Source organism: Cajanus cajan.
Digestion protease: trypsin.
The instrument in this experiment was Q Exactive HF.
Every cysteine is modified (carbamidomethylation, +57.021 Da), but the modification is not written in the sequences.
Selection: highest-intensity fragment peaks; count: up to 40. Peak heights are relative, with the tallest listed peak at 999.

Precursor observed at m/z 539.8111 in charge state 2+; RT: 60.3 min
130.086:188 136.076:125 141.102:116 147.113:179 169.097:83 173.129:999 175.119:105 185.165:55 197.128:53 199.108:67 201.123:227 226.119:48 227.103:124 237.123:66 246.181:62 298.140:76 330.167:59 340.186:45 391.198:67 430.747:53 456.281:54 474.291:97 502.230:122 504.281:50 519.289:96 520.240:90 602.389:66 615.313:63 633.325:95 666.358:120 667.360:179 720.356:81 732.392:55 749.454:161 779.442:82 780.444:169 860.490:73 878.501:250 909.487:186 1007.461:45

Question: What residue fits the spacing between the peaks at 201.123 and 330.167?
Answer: With a residue mass of 129.043, glutamate (E) matches the gap of 129.044.

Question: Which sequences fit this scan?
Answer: SIEFKDIVK
Confidence in the match: 99%

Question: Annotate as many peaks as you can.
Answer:
173.129: a2
878.501: y7
201.123: b2
130.086: y1-NH3
147.113: y1
749.454: y6
474.291: y4
520.240: int EFKD
720.356: b6
860.490: y7-H2O
391.198: int FKD
602.389: y5
246.181: y2
330.167: b3
456.281: y4-H2O
430.747: y7-H2O++
504.281: int FKDI

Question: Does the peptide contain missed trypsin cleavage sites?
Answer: The sequence shows 1: after K5.